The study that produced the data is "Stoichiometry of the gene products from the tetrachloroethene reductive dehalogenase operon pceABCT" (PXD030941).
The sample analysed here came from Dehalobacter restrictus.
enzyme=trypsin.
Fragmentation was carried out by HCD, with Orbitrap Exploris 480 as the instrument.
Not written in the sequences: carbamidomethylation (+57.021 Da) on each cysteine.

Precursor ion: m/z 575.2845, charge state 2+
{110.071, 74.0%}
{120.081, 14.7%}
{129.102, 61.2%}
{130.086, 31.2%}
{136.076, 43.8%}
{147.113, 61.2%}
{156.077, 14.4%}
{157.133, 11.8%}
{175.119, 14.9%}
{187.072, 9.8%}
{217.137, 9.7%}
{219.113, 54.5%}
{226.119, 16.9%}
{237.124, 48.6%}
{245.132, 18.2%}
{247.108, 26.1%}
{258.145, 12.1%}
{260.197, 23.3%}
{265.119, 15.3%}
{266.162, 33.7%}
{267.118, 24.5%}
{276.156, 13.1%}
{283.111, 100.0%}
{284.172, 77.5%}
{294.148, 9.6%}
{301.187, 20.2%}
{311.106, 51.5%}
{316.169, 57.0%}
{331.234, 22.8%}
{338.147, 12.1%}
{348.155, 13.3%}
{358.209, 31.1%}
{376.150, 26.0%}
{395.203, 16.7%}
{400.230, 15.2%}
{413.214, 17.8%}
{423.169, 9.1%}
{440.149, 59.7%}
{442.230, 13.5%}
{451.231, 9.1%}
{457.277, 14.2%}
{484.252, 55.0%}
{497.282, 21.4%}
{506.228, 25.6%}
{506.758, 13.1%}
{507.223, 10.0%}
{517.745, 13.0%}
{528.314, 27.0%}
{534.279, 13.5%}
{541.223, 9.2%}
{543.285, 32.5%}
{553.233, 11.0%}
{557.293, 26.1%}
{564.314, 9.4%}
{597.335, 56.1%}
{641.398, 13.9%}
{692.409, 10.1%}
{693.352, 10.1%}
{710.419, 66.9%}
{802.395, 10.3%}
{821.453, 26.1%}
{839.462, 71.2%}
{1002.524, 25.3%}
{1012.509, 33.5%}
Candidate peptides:
- M(+15.99)YELLAEHK (confidence 99%)
Mods: oxidation on M1
Formula: C51H80N12O16S
Calculated monoisotopic mass: 1148.5536 Da
Error: +0.7 ppm
Explained intensity: 59%
Bond coverage: 8 of 8
Stretches of unproven order: none
Peak identities:
{110.071, 74.0%} "Imm-H"
{120.081, 14.7%} "?"
{129.102, 61.2%} "y1-H2O"
{130.086, 31.2%} "y1-NH3"
{136.076, 43.8%} "Imm-Y"
{147.113, 61.2%} "y1"
{156.077, 14.4%} "?"
{157.133, 11.8%} "?"
{175.119, 14.9%} "?"
{187.072, 9.8%} "?"
{217.137, 9.7%} "?"
{219.113, 54.5%} "?"
{226.119, 16.9%} "?"
{237.124, 48.6%} "?"
{245.132, 18.2%} "?"
{247.108, 26.1%} "b2-CH4SO"
{258.145, 12.1%} "?"
{260.197, 23.3%} "?"
{265.119, 15.3%} "?"
{266.162, 33.7%} "y2-H2O"
{267.118, 24.5%} "?"
{276.156, 13.1%} "?"
{283.111, 100.0%} "a2"
{284.172, 77.5%} "y2"
{294.148, 9.6%} "?"
{301.187, 20.2%} "?"
{311.106, 51.5%} "b2"
{316.169, 57.0%} "?"
{331.234, 22.8%} "?"
{338.147, 12.1%} "int AEH"
{348.155, 13.3%} "?"
{358.209, 31.1%} "?"
{376.150, 26.0%} "b3-CH4SO"
{395.203, 16.7%} "y3-H2O"
{400.230, 15.2%} "?"
{413.214, 17.8%} "y3"
{423.169, 9.1%} "?"
{440.149, 59.7%} "b3"
{442.230, 13.5%} "?"
{451.231, 9.1%} "int LAEH"
{457.277, 14.2%} "?"
{484.252, 55.0%} "y4"
{497.282, 21.4%} "?"
{506.228, 25.6%} "?"
{506.758, 13.1%} "?"
{507.223, 10.0%} "?"
{517.745, 13.0%} "?"
{528.314, 27.0%} "?"
{534.279, 13.5%} "?"
{541.223, 9.2%} "?"
{543.285, 32.5%} "p-CH4SO++"
{553.233, 11.0%} "b4"
{557.293, 26.1%} "?"
{564.314, 9.4%} "?"
{597.335, 56.1%} "y5"
{641.398, 13.9%} "?"
{692.409, 10.1%} "y6-H2O"
{693.352, 10.1%} "?"
{710.419, 66.9%} "y6"
{802.395, 10.3%} "b7-CH4SO"
{821.453, 26.1%} "y7-H2O"
{839.462, 71.2%} "y7"
{1002.524, 25.3%} "y8"
{1012.509, 33.5%} "?"